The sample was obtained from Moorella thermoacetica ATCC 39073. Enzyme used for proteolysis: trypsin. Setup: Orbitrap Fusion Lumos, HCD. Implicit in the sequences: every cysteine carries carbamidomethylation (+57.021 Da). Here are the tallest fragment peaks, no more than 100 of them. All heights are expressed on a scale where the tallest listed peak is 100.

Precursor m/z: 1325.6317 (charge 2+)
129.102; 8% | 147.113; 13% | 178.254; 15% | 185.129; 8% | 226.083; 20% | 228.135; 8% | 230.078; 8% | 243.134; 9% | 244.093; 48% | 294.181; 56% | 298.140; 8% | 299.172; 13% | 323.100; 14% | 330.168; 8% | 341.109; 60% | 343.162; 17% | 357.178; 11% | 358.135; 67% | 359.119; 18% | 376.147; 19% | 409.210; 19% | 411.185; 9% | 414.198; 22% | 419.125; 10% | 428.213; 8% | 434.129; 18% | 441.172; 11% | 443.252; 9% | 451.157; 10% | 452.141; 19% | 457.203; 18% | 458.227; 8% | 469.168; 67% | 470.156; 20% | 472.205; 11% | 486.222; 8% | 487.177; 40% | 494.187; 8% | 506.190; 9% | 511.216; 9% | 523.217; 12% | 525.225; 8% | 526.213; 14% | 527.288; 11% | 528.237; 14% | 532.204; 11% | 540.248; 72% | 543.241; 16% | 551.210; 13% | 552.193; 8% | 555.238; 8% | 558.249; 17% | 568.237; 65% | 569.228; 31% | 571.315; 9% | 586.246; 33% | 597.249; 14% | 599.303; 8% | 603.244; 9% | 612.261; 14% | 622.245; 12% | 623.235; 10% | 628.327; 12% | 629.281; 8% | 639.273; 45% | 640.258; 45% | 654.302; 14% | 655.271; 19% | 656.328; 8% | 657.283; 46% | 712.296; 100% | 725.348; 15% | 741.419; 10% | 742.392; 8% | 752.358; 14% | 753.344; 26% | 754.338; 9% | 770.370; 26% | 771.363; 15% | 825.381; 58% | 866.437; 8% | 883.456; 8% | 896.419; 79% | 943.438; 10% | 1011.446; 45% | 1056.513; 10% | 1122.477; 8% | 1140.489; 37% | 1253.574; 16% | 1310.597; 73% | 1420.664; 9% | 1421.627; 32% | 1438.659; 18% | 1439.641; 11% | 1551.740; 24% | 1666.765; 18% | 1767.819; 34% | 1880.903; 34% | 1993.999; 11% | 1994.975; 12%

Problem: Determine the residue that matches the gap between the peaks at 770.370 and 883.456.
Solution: The peaks are 113.086 apart, matching leucine or isoleucine (L/I) with residue mass 113.084.

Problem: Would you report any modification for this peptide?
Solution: Negative.

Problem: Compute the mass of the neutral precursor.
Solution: 2649.249 Da = 2 × (m/z − 1.00728).

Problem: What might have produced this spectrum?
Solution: ENDQVAILTDIQGLEDALGDMDFK
Reliability: confident

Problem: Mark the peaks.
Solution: y(1)-H2O at 129.102, y(1) at 147.113, int(AI) at 185.129, b(2)-H2O at 226.083, int(QV) at 228.135, int(ND) at 230.078, int(LE) at 243.134, b(2) at 244.093, y(2) at 294.181, int(QVA) at 299.172, int(LTD) at 330.168, b(3)-H2O at 341.109, int(DQV) at 343.162, int(DIQ) at 357.178, int(NDQ) at 358.135, b(3) at 359.119, y(3) at 409.210, int(DQVA) at 414.198, int(GDMD) at 419.125, int(QGLE) at 428.213, int(ILTD) at 443.252, int(NDQV) at 457.203, int(TDIQ) at 458.227, b(4)-H2O at 469.168, b(4)-NH3 at 470.156, b(4) at 487.177, y(4)-NH3 at 523.217, y(4) at 540.248, a(5) at 558.249, b(5)-H2O at 568.237, b(5)-NH3 at 569.228, b(5) at 586.246, b(6)-H2O at 639.273, b(6)-NH3 at 640.258, y(5) at 655.271, b(6) at 657.283, y(6) at 712.296, b(7)-H2O at 752.358, b(7)-NH3 at 753.344, b(7) at 770.370, y(7) at 825.381, b(8)-NH3 at 866.437, b(8) at 883.456, y(8) at 896.419, y(9) at 1011.446, y(10)-H2O at 1122.477, y(10) at 1140.489, y(11) at 1253.574, y(12) at 1310.597, y(13)-NH3 at 1421.627, y(13) at 1438.659, y(14) at 1551.740, y(15) at 1666.765, y(16) at 1767.819, y(17) at 1880.903, y(18) at 1993.999